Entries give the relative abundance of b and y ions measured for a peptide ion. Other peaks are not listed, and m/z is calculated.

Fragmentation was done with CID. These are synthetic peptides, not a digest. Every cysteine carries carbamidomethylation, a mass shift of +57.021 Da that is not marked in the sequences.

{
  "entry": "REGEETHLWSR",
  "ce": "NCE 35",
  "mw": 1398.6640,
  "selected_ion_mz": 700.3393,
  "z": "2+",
  "msms": [[262.151,90,"y_2"],[286.151,141,"b_2"],[301.132,16,"b_5++"],[343.172,86,"b_3"],[349.690,19,"y_5++"],[400.214,23,"y_6++"],[420.186,693,"b_7++"],[448.230,296,"y_3"],[464.735,16,"y_7++"],[472.215,587,"b_4"],[476.728,453,"b_8++"],[529.257,72,"y_8++"],[557.767,74,"y_9++"],[561.314,357,"y_4"],[569.767,290,"b_9++"],[601.258,800,"b_5"],[613.283,440,"b_10++"],[622.289,191,"y_10++"],[702.305,52,"b_6"],[799.421,1000,"y_6"],[839.364,565,"b_7"],[928.464,770,"y_7"],[952.448,799,"b_8"],[1057.506,57,"y_8"],[1114.528,589,"y_9"],[1138.528,205,"b_9"],[1225.560,441,"b_10"],[1243.570,700,"y_10"]]
}

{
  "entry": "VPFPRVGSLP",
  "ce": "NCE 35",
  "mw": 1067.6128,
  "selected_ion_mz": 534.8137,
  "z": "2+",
  "msms": [[197.128,58,"b_2"],[229.155,57,"y_2"],[344.197,160,"b_3"],[348.713,13,"b_6++"],[363.219,11,"y_7++"],[420.740,50,"b_8++"],[436.753,182,"y_8++"],[441.250,40,"b_4"],[472.277,22,"y_5"],[477.282,413,"b_9++"],[485.279,1000,"y_9++"],[628.378,45,"y_6"],[696.419,30,"b_6"],[725.430,391,"y_7"],[753.441,16,"b_7"],[840.473,93,"b_8"],[872.499,245,"y_8"],[953.557,298,"b_9"],[969.552,34,"y_9"]]
}

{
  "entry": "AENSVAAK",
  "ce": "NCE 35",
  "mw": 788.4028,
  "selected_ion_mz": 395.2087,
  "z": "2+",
  "msms": [[147.113,42,"y_1"],[201.087,409,"b_2"],[218.150,38,"y_2"],[238.147,2,"y_5++"],[289.187,88,"y_3"],[295.169,9,"y_6++"],[315.130,37,"b_3"],[359.690,33,"y_7++"],[388.255,69,"y_4"],[402.162,20,"b_4"],[475.287,94,"y_5"],[501.230,35,"b_5"],[572.267,40,"b_6"],[589.330,1000,"y_6"],[643.305,23,"b_7"],[718.373,32,"y_7"]]
}

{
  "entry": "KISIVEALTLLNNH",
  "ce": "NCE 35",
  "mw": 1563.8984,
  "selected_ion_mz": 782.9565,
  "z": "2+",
  "msms": [[242.186,43,"b_2"],[270.120,80,"y_2"],[329.218,38,"b_3"],[371.229,6,"b_7++"],[384.163,300,"y_3"],[442.302,156,"b_4"],[448.253,3,"y_8++"],[478.295,40,"b_9++"],[497.247,586,"y_4"],[541.371,288,"b_5"],[562.309,12,"y_10++"],[591.379,10,"b_11++"],[610.331,530,"y_5"],[648.400,31,"b_12++"],[662.367,6,"y_12++"],[670.413,297,"b_6"],[705.422,74,"b_13++"],[711.378,1000,"y_6"],[741.451,389,"b_7"],[824.462,564,"y_7"],[854.535,736,"b_8"],[895.500,676,"y_8"],[955.582,438,"b_9"],[1024.542,894,"y_9"],[1068.666,613,"b_10"],[1123.611,732,"y_10"],[1181.750,563,"b_11"],[1236.695,152,"y_11"],[1295.793,160,"b_12"],[1323.727,671,"y_12"],[1409.836,269,"b_13"],[1436.811,166,"y_13"]]
}

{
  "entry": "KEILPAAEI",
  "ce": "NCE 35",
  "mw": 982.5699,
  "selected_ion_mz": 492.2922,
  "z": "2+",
  "msms": [[242.660,3,"b_4++"],[258.145,105,"b_2"],[261.145,119,"y_2"],[291.186,4,"b_5++"],[326.705,9,"b_6++"],[332.182,60,"y_3"],[362.224,138,"b_7++"],[371.229,200,"b_3"],[403.219,37,"y_4"],[426.745,500,"b_8++"],[484.313,833,"b_4"],[500.271,971,"y_5"],[581.366,41,"b_5"],[613.356,160,"y_6"],[652.403,174,"b_6"],[723.440,534,"b_7"],[726.440,13,"y_7"],[852.483,1000,"b_8"],[855.482,6,"y_8"]]
}

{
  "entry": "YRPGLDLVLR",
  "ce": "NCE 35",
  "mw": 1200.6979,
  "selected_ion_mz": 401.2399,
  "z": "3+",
  "msms": [[175.119,350,"y_1"],[194.139,46,"y_3++"],[209.116,5,"b_3++"],[237.627,4,"b_4++"],[250.681,215,"y_4++"],[288.203,919,"y_2"],[294.169,237,"b_5++"],[308.195,180,"y_5++"],[320.172,159,"b_2"],[351.682,509,"b_6++"],[364.737,22,"y_6++"],[387.271,1000,"y_3"],[393.248,58,"y_7++"],[408.224,387,"b_7++"],[417.224,5,"b_3"],[441.774,176,"y_8++"],[457.758,730,"b_8++"],[474.246,37,"b_4"],[500.355,313,"y_4"],[514.300,74,"b_9++"],[519.825,20,"y_9++"],[587.330,224,"b_5"],[615.382,195,"y_5"],[702.357,254,"b_6"],[728.466,1,"y_6"],[815.441,87,"b_7"],[914.509,4,"b_8"]]
}

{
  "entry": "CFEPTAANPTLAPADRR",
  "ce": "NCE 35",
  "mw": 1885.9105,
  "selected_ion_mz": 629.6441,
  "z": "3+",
  "msms": [[259.146,2,"y_4++"],[307.672,2,"y_5++"],[308.106,92,"b_2"],[331.220,13,"y_2"],[343.191,5,"y_6++"],[437.149,222,"b_3"],[446.247,1,"y_3"],[450.257,2,"y_8++"],[498.783,13,"y_9++"],[517.284,2,"y_4"],[534.202,4,"b_4"],[555.804,23,"y_10++"],[591.323,55,"y_11++"],[614.337,5,"y_5"],[635.249,1,"b_5"],[677.365,32,"y_13++"],[685.374,2,"y_6"],[706.286,7,"b_6"],[725.892,1000,"y_14++"],[777.324,2,"b_7"],[790.413,385,"y_15++"],[798.458,1,"y_7"],[856.907,2,"b_16++"],[863.947,15,"y_16++"],[899.506,1,"y_8"],[988.419,1,"b_9"],[996.559,2,"y_9"],[1089.467,1,"b_10"],[1110.601,1,"y_10"],[1202.551,1,"b_11"],[1273.588,1,"b_12"],[1556.705,3,"b_15"]]
}

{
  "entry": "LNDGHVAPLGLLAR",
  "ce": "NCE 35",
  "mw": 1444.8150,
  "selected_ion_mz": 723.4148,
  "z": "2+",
  "msms": [[228.134,10,"b_2"],[246.156,6,"y_2"],[343.161,8,"b_3"],[359.240,20,"y_3"],[370.245,1,"y_7++"],[400.183,3,"b_4"],[455.298,3,"y_9++"],[459.246,2,"b_9++"],[472.324,11,"y_4"],[523.827,72,"y_10++"],[529.346,76,"y_5"],[537.242,175,"b_5"],[552.338,97,"y_11++"],[609.851,109,"y_12++"],[636.310,390,"b_6"],[636.359,390,"b_13++"],[642.430,23,"y_6"],[666.873,54,"y_13++"],[707.347,267,"b_7"],[739.482,649,"y_7"],[804.400,8,"b_8"],[810.520,1000,"y_8"],[909.588,466,"y_9"],[917.484,31,"b_9"],[974.505,16,"b_10"],[1046.647,40,"y_10"],[1087.589,38,"b_11"],[1103.668,52,"y_11"],[1200.674,18,"b_12"],[1218.695,20,"y_12"],[1271.711,28,"b_13"],[1332.738,1,"y_13"]]
}

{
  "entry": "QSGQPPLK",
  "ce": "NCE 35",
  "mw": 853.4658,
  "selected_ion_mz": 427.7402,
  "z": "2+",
  "msms": [[147.113,45,"y_1"],[216.098,36,"b_2"],[260.197,11,"y_2"],[273.119,96,"b_3"],[291.684,16,"y_5++"],[320.195,31,"y_6++"],[357.250,58,"y_3"],[363.711,19,"y_7++"],[401.178,67,"b_4"],[454.302,1000,"y_4"],[498.231,47,"b_5"],[582.361,76,"y_5"],[595.283,22,"b_6"],[639.382,76,"y_6"],[708.367,25,"b_7"],[726.414,25,"y_7"]]
}

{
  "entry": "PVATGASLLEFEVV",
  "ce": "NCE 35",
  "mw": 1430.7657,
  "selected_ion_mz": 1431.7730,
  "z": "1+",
  "msms": [[426.235,4,"b_5"],[584.304,19,"b_7"],[697.388,46,"b_8"],[735.392,3,"y_6"],[810.472,104,"b_9"],[848.476,5,"y_7"],[939.515,246,"b_10"],[1006.546,11,"y_9"],[1086.583,261,"b_11"],[1164.615,12,"y_11"],[1215.626,539,"b_12"],[1235.652,19,"y_12"],[1314.694,1000,"b_13"]]
}

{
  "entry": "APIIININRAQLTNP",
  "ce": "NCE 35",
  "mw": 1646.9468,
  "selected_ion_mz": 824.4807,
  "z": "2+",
  "msms": [[282.181,5,"b_3"],[331.161,29,"y_3"],[395.265,25,"b_4"],[444.245,51,"y_4"],[457.246,13,"y_8++"],[503.314,2,"b_9++"],[508.349,34,"b_5"],[572.304,35,"y_5"],[602.862,51,"b_11++"],[622.392,19,"b_6"],[627.352,5,"y_11++"],[643.341,20,"y_6"],[659.404,197,"b_12++"],[709.928,194,"b_13++"],[735.476,114,"b_7"],[740.436,76,"y_13++"],[766.949,1000,"b_14++"],[799.442,28,"y_7"],[849.519,12,"b_8"],[913.485,60,"y_8"],[1005.620,86,"b_9"],[1026.569,35,"y_9"],[1076.657,104,"b_10"],[1140.612,59,"y_10"],[1204.716,224,"b_11"],[1253.696,29,"y_11"],[1317.800,167,"b_12"],[1366.780,11,"y_12"],[1418.848,166,"b_13"],[1479.864,6,"y_13"],[1532.891,8,"b_14"]]
}